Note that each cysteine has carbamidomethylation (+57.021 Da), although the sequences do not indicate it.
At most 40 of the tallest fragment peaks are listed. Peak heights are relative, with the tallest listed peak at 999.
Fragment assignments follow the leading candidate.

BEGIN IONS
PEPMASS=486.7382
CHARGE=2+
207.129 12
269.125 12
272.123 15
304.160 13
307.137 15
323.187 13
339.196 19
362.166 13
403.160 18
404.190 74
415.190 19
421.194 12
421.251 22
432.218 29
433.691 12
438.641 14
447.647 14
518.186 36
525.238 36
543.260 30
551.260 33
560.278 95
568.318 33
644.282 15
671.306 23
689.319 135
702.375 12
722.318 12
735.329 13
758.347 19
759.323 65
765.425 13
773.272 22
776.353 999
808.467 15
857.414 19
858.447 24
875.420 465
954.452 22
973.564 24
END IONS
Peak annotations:
ion	m/z
y2 +ER	304.160
y3 +Q	432.218
y4 +Q	560.278
y5 +E	689.319
y6 +S	776.353
y7 +V	875.420
y3-NH3	415.190
y5-H2O	671.306
y6-H2O	758.347
y6-NH3	759.323
y7-H2O	857.414
Ranking:
1) PVSEQQER, 0.99
Modified residues: none
Formula: C39H65N13O16
Error: -5.5 ppm
Explained intensity: 76%
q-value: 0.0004
Protein: 26S proteasome non-ATPase regulatory subunit 13 (Psmd13, Q9WVJ2)
Location: 189-196
Protein's organism: Mus musculus
Neutral mass: 971.462 Da
Cleavage: one end was not made by the enzyme

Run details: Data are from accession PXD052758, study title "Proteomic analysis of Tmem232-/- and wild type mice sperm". Organism of origin: Mus musculus. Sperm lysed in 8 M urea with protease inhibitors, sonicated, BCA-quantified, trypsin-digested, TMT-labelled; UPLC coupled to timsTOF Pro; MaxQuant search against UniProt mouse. Sample conditions: material: sperm from caudal epididymis; time: 8 weeks old; multiplexed genotypes: Tmem232 knockout and wild type. The sample was digested using trypsin. What were the spectra measured on? timsTOF Pro. Multiply charged fragments may be listed at their singly charged m/z, since the data were charge-deconvoluted.